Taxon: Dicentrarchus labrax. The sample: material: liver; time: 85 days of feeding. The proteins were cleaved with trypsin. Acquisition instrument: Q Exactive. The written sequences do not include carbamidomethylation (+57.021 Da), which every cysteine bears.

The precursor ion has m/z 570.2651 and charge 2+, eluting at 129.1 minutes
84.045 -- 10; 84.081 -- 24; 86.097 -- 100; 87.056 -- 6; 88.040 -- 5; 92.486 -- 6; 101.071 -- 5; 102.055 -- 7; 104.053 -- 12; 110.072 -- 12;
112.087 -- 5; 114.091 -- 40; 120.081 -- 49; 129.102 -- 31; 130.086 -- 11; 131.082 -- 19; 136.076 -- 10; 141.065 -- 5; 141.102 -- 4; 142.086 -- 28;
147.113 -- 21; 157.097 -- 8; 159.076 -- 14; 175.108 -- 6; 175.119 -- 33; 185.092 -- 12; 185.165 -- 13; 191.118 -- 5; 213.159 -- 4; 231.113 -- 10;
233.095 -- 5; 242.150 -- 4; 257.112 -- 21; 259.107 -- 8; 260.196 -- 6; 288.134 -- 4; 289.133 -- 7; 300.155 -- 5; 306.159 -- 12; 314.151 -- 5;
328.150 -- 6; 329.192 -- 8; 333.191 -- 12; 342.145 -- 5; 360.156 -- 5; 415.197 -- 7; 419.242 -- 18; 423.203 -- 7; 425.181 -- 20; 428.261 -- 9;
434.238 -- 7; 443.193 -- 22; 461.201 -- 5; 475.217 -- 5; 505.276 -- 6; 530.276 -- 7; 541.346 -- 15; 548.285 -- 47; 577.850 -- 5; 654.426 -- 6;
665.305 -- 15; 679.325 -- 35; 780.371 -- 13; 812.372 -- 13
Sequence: (+42.01)-VDAFCATWK - 99%
Modifications: acetylation on the N-terminus
Calculated monoisotopic mass: 1138.5117 Da
Share of listed intensity explained: 33%
Bond coverage: 8 of 8
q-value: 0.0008
Order taken from the database: none
Fragment matches:
- imm(K-NH3), 84.081
- imm(D), 88.040
- a1, 114.091
- imm(F), 120.081
- y1-H2O, 129.102
- y1-NH3, 130.086
- b1, 142.086
- y1, 147.113
- b2, 257.112
- a3, 300.155
- b3, 328.150
- y2, 333.191
- y3, 434.238
- b4, 475.217
- y4, 505.276
- y5, 665.305
- y6, 812.372